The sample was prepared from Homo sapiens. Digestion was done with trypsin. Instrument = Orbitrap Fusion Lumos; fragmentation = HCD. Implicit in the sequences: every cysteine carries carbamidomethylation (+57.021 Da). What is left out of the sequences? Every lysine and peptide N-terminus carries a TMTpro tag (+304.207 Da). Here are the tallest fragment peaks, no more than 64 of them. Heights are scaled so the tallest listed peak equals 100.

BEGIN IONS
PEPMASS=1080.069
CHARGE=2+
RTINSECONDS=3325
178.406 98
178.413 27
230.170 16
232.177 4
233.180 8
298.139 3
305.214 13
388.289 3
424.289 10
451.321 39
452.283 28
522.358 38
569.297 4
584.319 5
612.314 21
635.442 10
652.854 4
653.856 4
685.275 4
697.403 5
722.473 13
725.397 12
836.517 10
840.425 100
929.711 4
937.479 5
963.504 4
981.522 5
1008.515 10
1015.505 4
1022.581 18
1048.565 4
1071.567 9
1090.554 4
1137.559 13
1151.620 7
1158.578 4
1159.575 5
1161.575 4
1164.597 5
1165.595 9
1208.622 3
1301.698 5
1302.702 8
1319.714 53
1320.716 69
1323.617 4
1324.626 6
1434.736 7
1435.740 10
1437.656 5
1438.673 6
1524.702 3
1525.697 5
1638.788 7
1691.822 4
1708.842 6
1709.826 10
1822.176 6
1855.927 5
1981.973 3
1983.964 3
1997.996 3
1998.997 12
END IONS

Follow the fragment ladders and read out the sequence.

Neutral mass 2158.123 Da (precursor m/z 1080.069, 2+).

y series, read from the C-terminus, beginning at water plus a proton (19.018):
y1 451.321: +432.303 = K(+304.21)
y2 522.358: +71.037 = A
y3 635.442: +113.084 = L/I
y4 722.473: +87.031 = S
y5 836.517: +114.044 = N
y? 1022.581: +186.064 = a gap that could be W, or A + D, or E + G
y? 1151.620: +129.039 = E
y? 1319.714: +168.094 = a gap that could be A + P
y? 1434.736: +115.022 = D
What is left from the last y ion to MH+: 724.39 = a gap that this step does not resolve

b series | from N-terminus | start H+ (1.007):
b1 452.283: +451.276 = F with the terminal +304.21
b2 612.314: +160.031 = C(+57.02)
b3 725.397: +113.083 = L/I
b4 840.425: +115.028 = D
b5 937.479: +97.054 = P
b6 1008.515: +71.036 = A
b7 1137.559: +129.044 = E
b9 1323.617: +186.058 = a gap that could be A + D, or E + G
b10 1437.656: +114.039 = N
b11 1524.702: +87.046 = S
The whole peptide (MH+ - H2O) lies 616.42 above the last b ion, matching a gap that this step does not resolve

Sequence with mass gaps: FCLDPAE[gap 186.058]NSLAK. Any L could be I.

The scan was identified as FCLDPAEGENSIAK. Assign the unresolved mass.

186.058 = GE (calculated 186.064)
The whole peptide comes to 2158.123 Da, against 2158.123 measured.

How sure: almost certain, 99%
Peak assignments: 298.139 is int PAE, 305.214 is intact tag, 424.289 is a(1), 451.321 is y(1), 452.283 is b(1), 522.358 is y(2), 584.319 is a(2), 612.314 is b(2), 635.442 is y(3), 697.403 is a(3), 722.473 is y(4), 725.397 is b(3), 836.517 is y(5), 840.425 is b(4), 937.479 is b(5), 1008.515 is b(6), 1022.581 is y(7), 1137.559 is b(7), 1151.620 is y(8), 1301.698 is y(10)-H2O, 1302.702 is y(10)-H2O 13C, 1319.714 is y(10), 1320.716 is y(10) 13C, 1323.617 is b(9), 1324.626 is b(9) 13C, 1434.736 is y(11), 1435.740 is y(11) 13C, 1437.656 is b(10), 1524.702 is b(11), 1525.697 is b(11) 13C